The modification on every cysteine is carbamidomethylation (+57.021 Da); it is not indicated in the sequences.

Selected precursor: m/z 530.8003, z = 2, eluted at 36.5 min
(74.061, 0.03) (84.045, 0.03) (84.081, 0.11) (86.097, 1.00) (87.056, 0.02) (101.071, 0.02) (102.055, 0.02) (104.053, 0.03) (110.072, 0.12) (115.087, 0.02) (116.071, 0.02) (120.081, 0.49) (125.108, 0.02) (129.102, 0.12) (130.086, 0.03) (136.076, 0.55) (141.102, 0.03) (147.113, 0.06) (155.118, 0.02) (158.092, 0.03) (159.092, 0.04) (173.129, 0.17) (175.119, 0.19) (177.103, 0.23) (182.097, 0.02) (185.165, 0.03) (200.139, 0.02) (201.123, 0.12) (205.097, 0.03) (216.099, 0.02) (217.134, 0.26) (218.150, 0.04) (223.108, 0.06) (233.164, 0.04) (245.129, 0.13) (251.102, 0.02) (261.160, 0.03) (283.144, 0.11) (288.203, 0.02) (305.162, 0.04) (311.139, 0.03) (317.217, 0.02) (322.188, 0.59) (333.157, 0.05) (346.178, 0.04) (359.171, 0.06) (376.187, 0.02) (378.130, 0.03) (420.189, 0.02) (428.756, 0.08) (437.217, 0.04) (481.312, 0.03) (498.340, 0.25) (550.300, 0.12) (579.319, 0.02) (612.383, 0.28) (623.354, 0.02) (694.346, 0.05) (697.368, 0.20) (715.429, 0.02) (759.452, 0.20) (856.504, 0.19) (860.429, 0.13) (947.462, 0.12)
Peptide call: GFPFNPLLR, 99%
Modifications: none
Formula: C52H77N13O11
Calculated mass: 1059.5866 Da
Share of listed intensity explained: 50%
Bond coverage: 6 of 8
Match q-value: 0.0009
Labelled peaks:
| m/z | ion |
|---|---|
| 86.097 | immonium L/I |
| 87.056 | immonium N |
| 120.081 | immonium F |
| 158.092 | y1-17 |
| 175.119 | y1 |
| 177.103 | a2 |
| 205.097 | b2 |
| 217.134 | int. FP-28 |
| 245.129 | int. FP |
| 288.203 | y2 |
| 359.171 | int. PFN |
| 428.756 | y7^2 |
| 481.312 | y4-17 |
| 498.340 | y4 |
| 612.383 | y5 |
| 759.452 | y6 |
| 856.504 | y7 |

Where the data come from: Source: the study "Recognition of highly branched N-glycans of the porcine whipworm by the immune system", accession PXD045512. Sample species: Trichuris suis. The digest was prepared with trypsin. Mass spectrometer used: Q Exactive.